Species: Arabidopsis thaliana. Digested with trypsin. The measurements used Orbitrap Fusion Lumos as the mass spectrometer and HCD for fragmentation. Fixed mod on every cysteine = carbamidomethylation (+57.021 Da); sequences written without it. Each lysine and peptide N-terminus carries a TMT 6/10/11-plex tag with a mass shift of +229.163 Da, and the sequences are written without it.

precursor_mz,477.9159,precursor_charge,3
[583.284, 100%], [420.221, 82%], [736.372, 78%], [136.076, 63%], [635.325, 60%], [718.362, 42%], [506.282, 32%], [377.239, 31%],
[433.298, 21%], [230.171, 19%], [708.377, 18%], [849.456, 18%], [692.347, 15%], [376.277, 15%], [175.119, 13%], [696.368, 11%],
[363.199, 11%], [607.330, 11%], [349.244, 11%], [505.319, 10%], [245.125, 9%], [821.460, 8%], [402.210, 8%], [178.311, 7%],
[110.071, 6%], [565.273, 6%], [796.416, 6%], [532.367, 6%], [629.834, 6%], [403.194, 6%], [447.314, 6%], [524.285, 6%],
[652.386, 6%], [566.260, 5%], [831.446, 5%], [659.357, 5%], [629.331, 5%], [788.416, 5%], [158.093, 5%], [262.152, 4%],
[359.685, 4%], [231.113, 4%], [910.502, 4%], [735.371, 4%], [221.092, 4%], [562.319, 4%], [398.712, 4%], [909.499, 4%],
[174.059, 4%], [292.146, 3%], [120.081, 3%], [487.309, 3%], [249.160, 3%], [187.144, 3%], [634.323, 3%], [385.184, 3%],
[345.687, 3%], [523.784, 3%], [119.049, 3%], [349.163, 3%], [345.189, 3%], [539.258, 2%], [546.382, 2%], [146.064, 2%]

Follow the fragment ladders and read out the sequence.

For precursor m/z 477.9159 and charge 3+: neutral mass 1430.726 Da.

y series (read from the C-terminus; start 19.018, water plus a proton):
y1 175.119: +156.101 = R
y2 262.152: +87.033 = S
y3 363.199: +101.047 = T
y4 420.221: +57.022 = G
y5 583.284: +163.063 = Y
y6 696.368: +113.084 = L/I
What is left from the last y ion to MH+: 735.37 = unidentified residues

The b ions, taken from the N-terminus, build up from a proton (1.007):
b1 377.239: +376.232 = F with the terminal +229.16
b2 506.282: +129.043 = E
b3 635.325: +129.043 = E
b4 736.372: +101.047 = T
b5 849.456: +113.084 = L/I

FEETLYGTSR matches; calculated mass 1430.724 Da. The masses do not tell L from I, so that choice is not read from the ladders.

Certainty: 99%
Peak annotations: y(1) at 175.119, y(2) at 262.152, y(3) at 363.199, y(4) at 420.221, y(5) at 583.284, y(5)²⁺ at 292.146, y(6) at 696.368, b(1) at 377.239, b(2) at 506.282, b(3) at 635.325, b(4) at 736.372, b(5) at 849.456, y(1)-NH3 at 158.093, y(2)-NH3 at 245.125, y(3)-H2O at 345.189, y(4)-H2O at 402.210, y(4)-NH3 at 403.194, y(5)-H2O at 565.273, y(5)-NH3 at 566.260, b(4)-H2O at 718.362, b(5)-H2O at 831.446, a(1) at 349.244, a(3) at 607.330, a(4) at 708.377, a(5) at 821.460, internal YG at 221.092, imm F at 120.081, imm Y at 136.076, intact tag at 230.171
Further peaks fit a co-eluting peptide: LSGGDHIHAGTVVGK/4 at m/z 477.28, with y(1) at 376.277, y(2) at 433.298, b(3) at 487.309, y(3) at 532.367, b(5) at 659.357, b(6) at 796.416, b(7) at 909.499